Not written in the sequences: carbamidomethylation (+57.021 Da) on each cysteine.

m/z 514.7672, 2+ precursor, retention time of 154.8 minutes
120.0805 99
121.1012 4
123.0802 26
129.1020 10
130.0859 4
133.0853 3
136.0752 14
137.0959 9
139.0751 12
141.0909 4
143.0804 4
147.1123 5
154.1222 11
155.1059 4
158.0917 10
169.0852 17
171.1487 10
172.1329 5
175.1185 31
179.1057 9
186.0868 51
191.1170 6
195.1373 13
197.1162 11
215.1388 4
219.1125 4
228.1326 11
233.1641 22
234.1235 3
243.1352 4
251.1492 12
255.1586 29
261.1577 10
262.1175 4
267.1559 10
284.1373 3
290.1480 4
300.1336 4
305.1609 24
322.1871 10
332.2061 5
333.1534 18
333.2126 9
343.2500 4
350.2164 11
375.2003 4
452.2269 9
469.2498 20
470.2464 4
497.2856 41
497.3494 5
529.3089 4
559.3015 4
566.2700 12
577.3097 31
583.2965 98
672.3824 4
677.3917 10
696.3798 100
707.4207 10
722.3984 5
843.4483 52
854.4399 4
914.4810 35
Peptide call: (carb)-AAFLNFFR
Certainty: 0.99
Competing matches: nothing close
Formula: C50H69N13O11
Bonds covered: 7 of 7
Species: Homo sapiens
Measured neutral mass: 1027.520 Da
Interpreted peaks:
120.0805 99 imm(F)
121.1012 4 unknown
123.0802 26 unknown
129.1020 10 unknown
130.0859 4 unknown
133.0853 3 unknown
136.0752 14 unknown
137.0959 9 unknown
139.0751 12 unknown
141.0909 4 unknown
143.0804 4 unknown
147.1123 5 unknown
154.1222 11 unknown
155.1059 4 unknown
158.0917 10 a(2)
169.0852 17 unknown
171.1487 10 unknown
172.1329 5 unknown
175.1185 31 y(1)
179.1057 9 unknown
186.0868 51 b(2)
191.1170 6 internal-AF-28
195.1373 13 unknown
197.1162 11 unknown
215.1388 4 unknown
219.1125 4 internal-AF
228.1326 11 internal-LN
233.1641 22 internal-FL-28
234.1235 3 internal-NF-28
243.1352 4 unknown
251.1492 12 unknown
255.1586 29 unknown
261.1577 10 internal-FL
262.1175 4 internal-NF
267.1559 10 unknown
284.1373 3 unknown
290.1480 4 unknown
300.1336 4 unknown
305.1609 24 a(3)
322.1871 10 y(2)
332.2061 5 unknown
333.1534 18 b(3)
333.2126 9 unknown
343.2500 4 unknown
350.2164 11 unknown
375.2003 4 internal-FLN
452.2269 9 y(3)-17
469.2498 20 y(3)
470.2464 4 unknown
497.2856 41 unknown
497.3494 5 unknown
529.3089 4 unknown
559.3015 4 unknown
566.2700 12 y(4)-17
577.3097 31 unknown
583.2965 98 y(4)
672.3824 4 unknown
677.3917 10 unknown
696.3798 100 y(5)
707.4207 10 unknown
722.3984 5 unknown
843.4483 52 y(6)
854.4399 4 unknown
914.4810 35 y(7)

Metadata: The sample was sourced from Homo sapiens. Sample details: run type: fraction series; strain: HEK293; material: cells; dose: 1 mg peptide; fraction: 04. The digesting enzyme was trypsin. Fragment ions were generated by HCD.